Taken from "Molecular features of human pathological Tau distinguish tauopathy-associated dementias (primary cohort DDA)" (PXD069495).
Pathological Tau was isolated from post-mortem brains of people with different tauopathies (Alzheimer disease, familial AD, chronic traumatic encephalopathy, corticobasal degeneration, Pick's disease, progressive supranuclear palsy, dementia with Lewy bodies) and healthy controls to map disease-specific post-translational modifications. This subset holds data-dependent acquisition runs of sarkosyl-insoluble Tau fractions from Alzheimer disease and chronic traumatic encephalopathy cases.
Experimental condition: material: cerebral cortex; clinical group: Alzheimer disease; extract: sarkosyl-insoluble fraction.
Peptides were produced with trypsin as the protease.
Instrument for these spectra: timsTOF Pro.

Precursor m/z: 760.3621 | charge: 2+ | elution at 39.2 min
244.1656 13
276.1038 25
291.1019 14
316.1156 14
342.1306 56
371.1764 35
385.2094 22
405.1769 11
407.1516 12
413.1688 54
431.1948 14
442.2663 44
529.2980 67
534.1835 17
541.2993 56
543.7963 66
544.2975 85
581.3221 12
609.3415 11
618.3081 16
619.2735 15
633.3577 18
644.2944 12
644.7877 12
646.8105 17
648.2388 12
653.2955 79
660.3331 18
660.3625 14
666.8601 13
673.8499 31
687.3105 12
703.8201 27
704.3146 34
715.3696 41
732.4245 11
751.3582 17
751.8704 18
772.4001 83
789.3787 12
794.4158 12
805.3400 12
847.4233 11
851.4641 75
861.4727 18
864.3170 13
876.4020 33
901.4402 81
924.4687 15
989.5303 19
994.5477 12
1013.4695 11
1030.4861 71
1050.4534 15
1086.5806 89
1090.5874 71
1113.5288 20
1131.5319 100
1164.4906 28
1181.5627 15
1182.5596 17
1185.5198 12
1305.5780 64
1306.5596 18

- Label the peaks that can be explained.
  244.1656 y2, 276.1038 int(TC[+71.0371]), 316.1156 int(EEG), 371.1764 b3-H2O, 442.2663 y4, 529.2980 y5, 534.1835 int(C[+71.0371]TEE), 619.2735 b5, 644.2944 y11-H2O++, 653.2955 y11++, 703.8201 y12++, 715.3696 y6, 751.3582 p-H2O++, 772.4001 y7, 805.3400 b7, 901.4402 y8, 1030.4861 y9, 1113.5288 y10-H2O, 1131.5319 y10, 1305.5780 y11

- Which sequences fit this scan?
  ITC[+71.0371]TEEGWSPTPK, 99%
Probably mixed in: GDPYPQEVSATVQK [z=2] - 633.3577 y6, 732.4245 y7, 861.4727 y8, 989.5303 y9, 1086.5806 y10